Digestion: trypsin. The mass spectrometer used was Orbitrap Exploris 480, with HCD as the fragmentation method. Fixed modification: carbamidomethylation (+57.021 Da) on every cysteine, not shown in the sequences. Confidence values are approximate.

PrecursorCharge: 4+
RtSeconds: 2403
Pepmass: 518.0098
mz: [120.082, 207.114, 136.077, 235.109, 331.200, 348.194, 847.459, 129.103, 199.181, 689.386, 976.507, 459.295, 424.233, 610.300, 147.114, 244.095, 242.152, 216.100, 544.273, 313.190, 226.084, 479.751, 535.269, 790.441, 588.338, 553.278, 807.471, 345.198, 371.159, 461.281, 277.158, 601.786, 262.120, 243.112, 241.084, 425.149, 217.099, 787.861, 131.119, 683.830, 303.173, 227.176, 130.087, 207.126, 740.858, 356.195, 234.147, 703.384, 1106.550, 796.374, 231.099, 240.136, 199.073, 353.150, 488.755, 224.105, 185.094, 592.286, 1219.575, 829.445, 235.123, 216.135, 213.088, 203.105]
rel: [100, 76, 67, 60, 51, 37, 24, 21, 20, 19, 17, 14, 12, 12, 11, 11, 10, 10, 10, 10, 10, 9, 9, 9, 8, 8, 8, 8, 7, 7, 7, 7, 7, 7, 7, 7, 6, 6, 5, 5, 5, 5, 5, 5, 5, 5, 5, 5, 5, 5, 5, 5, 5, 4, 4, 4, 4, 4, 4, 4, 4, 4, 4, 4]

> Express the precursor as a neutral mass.
It comes to 2068.010 Da, via (m/z − 1.00728) × 4.

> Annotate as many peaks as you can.
147.114: y1 +K; 234.147: y2 +S; 331.200: y3 +P; 459.295: y4 +K; 588.338: y5 +E; 689.386: y6 +T; 345.198: y6^2; 790.441: y7 +T; 847.459: y8 +G; 424.233: y8^2; 976.507: y9 +E; 488.755: y9^2; 553.278: y10^2 +E; 1219.575: y11 +N; 610.300: y11^2; 683.830: y12^2 +F; 740.858: y13^2 +N; 235.109: b2 +AY; 348.194: b3 +L; 461.281: b4 +L; 703.384: b6 +QN; 129.103: y1-18; 130.087: y1-17; 216.135: y2-18; 313.190: y3-18; 829.445: y8-18; 479.751: y9-18^2; 544.273: y10-18^2; 601.786: y11-17^2; 796.374: y14-17^2; 217.099: b2-18; 207.114: a2; 185.094: internal-PS; 199.181: internal-LL-28; 203.105: internal-TT; 213.088: internal-TE-18; 216.100: internal-NE-28; 226.084: internal-NE-18; 227.176: internal-LL; 231.099: internal-TE; 242.152: internal-LQ; 243.112: internal-QN; 244.095: internal-NE; 262.120: internal-NF; 277.158: internal-YL; 356.195: internal-LQN; 120.082: imm. F; 136.077: imm. Y

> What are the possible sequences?
1) AYLLQNFNEEGTTEKPSK: 0.99

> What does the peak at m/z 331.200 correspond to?
The ion y3 gives the peak at m/z 331.200; it corresponds to the last 3 residues (PSK), charge 1+.

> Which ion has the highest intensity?
At m/z 120.082: imm. F, corresponding to the immonium ion of phenylalanine.

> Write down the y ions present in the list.
y1, y2, y3, y4, y5, y6, y7, y8, y9, y10, y11, y12 and y13.